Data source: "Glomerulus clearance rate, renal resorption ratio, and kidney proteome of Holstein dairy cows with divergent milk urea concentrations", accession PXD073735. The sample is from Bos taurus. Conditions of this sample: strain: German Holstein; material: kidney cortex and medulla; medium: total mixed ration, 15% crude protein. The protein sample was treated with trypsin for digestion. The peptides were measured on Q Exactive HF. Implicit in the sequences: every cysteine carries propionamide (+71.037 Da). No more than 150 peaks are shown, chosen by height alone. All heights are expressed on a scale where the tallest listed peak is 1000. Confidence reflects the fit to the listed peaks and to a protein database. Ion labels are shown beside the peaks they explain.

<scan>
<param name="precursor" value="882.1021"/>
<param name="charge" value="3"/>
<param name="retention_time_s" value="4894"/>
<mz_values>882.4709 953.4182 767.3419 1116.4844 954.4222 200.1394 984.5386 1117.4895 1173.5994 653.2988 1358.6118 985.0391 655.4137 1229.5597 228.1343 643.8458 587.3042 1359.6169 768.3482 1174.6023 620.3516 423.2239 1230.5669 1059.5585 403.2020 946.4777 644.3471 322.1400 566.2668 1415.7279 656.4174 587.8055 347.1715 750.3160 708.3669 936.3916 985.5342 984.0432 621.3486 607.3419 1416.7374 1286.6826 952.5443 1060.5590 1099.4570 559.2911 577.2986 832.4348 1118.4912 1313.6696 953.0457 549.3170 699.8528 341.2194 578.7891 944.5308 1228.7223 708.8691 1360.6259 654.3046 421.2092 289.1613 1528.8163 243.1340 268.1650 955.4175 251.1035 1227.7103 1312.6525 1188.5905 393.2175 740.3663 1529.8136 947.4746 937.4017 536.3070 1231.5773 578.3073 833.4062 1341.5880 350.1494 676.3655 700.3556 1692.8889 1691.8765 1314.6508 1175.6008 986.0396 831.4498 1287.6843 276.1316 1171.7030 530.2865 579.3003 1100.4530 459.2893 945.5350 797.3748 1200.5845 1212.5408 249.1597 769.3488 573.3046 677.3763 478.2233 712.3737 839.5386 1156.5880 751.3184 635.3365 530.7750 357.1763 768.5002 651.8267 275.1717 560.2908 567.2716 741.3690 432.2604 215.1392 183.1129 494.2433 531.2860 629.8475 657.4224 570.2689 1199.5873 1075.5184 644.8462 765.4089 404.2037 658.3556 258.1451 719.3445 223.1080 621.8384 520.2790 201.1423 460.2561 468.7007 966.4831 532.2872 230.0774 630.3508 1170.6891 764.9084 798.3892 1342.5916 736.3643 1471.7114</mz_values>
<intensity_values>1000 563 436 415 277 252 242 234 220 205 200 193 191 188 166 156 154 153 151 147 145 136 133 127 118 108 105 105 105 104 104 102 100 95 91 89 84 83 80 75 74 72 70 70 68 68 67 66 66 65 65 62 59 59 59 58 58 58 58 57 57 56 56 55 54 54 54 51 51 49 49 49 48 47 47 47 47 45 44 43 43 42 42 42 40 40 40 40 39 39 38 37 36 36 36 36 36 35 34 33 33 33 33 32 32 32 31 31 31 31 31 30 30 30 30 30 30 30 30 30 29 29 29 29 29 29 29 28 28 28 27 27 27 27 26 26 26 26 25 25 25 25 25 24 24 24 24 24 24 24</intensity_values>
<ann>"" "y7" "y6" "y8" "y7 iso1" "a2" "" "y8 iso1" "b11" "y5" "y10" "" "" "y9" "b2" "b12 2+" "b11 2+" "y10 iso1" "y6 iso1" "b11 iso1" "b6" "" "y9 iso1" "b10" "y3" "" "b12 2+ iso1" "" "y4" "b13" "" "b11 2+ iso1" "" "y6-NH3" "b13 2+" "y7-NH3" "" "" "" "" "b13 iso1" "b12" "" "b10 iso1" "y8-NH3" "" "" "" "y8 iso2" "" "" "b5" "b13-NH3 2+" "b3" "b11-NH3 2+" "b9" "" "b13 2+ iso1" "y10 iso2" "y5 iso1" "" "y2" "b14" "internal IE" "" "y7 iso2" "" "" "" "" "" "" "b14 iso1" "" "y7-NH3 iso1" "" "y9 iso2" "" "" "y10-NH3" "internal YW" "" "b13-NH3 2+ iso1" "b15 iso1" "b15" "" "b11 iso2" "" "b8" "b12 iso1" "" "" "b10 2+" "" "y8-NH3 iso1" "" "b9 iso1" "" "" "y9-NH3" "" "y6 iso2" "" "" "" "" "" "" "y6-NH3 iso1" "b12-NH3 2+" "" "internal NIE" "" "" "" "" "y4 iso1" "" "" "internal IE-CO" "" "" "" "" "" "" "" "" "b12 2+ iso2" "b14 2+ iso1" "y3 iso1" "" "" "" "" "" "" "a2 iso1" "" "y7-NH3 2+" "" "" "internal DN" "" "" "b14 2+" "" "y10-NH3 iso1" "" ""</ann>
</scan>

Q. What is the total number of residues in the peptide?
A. 22 residues in total.

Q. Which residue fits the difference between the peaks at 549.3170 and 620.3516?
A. The residue matching the gap of 71.0346 is alanine (A), residue mass 71.0371.

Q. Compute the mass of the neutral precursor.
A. Neutral mass = 3 × (m/z − 1.00728) = 2643.284 Da.

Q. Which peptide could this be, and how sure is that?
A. NIIAHAPNLDNIELYWNSYNNR
Conf.: almost certain, 99%
Next best: none
Further peaks fit a co-eluting peptide: SYAVVGVPPDIM(ox)GIGPAYAIPVALQK, charge 3, m/z 881.48; its peaks: 251.1035 (b2), 275.1717 (y2), 322.1400 (b3), 421.2092 (b4), 459.2893 (y4), 520.2790 (b5), 577.2986 (b6), 655.4137 (y6), 676.3655 (b7), 768.5002 (y7), 839.5386 (y8), 1170.6891 (y11), 1227.7103 (y12)